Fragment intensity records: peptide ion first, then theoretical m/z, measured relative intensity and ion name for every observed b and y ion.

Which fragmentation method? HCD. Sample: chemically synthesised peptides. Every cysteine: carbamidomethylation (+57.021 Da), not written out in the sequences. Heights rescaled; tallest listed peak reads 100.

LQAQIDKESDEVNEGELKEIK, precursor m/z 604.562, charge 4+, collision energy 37
147.113(62) [y1+]
242.150(100) [b2+]
260.197(57) [y2+]
313.187(24) [b3+]
315.713(7) [y5++]
389.239(24) [y3+]
408.745(18) [y7++]
441.246(9) [b4+]
468.240(4) [y12+++]
473.266(7) [y8++]
517.334(33) [y4+]
530.288(18) [y9++]
554.330(4) [b5+]
579.822(8) [y10++]
630.419(31) [y5+]
669.357(5) [b6+]
725.366(6) [y19+++]
745.373(5) [y13++]
759.461(13) [y6+]
800.378(21) [b14++]
809.894(6) [y14++]
816.483(62) [y7+]
931.455(11) [y16++]
945.525(32) [y8+]
1059.568(47) [y9+]
1158.636(6) [y10+]
1489.738(5) [y13+]

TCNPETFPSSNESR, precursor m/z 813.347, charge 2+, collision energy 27
175.119(1) [y1+]
262.086(44) [b2+]
262.151(4) [y2+]
376.129(17) [b3+]
388.680(1) [y7++]
391.194(1) [y3+]
462.215(1) [y8++]
473.181(1) [b4+]
505.237(2) [y4+]
592.269(3) [y5+]
602.224(4) [b5+]
625.786(24) [y11++]
679.301(5) [y6+]
682.807(15) [y12++]
703.272(5) [b6+]
762.823(1) [y13++]
776.353(100) [y7+]
850.340(8) [b7+]
923.422(31) [y8+]
947.393(1) [b8+]
1024.469(24) [y9+]
1153.512(7) [y10+]
1250.565(73) [y11+]
1364.608(24) [y12+]

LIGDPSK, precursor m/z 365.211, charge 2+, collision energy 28
147.113(10) [y1+]
227.175(14) [b2+]
234.145(7) [y2+]
308.669(2) [y6++]
331.198(100) [y3+]
446.225(4) [y4+]
503.246(97) [y5+]
616.330(38) [y6+]